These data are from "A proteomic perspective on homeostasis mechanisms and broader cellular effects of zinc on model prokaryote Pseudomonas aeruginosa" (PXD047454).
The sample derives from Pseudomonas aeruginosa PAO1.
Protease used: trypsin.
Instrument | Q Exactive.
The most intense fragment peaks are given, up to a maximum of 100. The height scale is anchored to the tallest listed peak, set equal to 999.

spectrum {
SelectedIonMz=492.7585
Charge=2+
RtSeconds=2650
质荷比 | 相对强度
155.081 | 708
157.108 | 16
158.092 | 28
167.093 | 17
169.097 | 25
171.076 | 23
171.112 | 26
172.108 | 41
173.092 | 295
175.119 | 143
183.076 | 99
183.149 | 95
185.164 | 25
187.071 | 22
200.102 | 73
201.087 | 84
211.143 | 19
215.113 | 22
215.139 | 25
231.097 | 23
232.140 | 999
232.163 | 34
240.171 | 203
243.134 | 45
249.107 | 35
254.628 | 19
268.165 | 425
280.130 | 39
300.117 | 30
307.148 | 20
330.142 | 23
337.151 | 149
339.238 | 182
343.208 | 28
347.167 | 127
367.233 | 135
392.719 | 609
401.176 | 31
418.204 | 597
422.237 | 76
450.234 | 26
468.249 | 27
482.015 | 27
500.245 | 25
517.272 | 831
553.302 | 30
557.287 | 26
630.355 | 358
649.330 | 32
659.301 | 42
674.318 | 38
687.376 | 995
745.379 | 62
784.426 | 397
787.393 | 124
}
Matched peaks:
int. PG: 155.081
y1-H2O: 157.108
y1-NH3: 158.092
int. AP: 169.097
int. GL: 171.112
a2: 173.092
y1: 175.119
b2-H2O: 183.076
int. AD: 187.071
b2: 201.087
y2-NH3: 215.113
y2: 232.140
int. PGL: 268.165
b3-H2O: 280.130
y3-NH3: 330.142
b4-H2O: 337.151
y3: 347.167
int. PGLV: 367.233
y8++: 392.719
y4-NH3: 401.176
y4: 418.204
b5-H2O: 450.234
b5: 468.249
y5-NH3: 500.245
y5: 517.272
y6: 630.355
y7: 687.376
y8: 784.426
What it could be:
1) EAPGLVADGR, probability 0.99
Elemental formula: C41H69N13O15 | Share of listed intensity explained: 84% | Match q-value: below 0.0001 | From protein: Cytidylate kinase (cmk, Q9HZ70) | Location: 124-133 | Observed mass: 983.502 Da | Residues the ladder does not order: E1-A2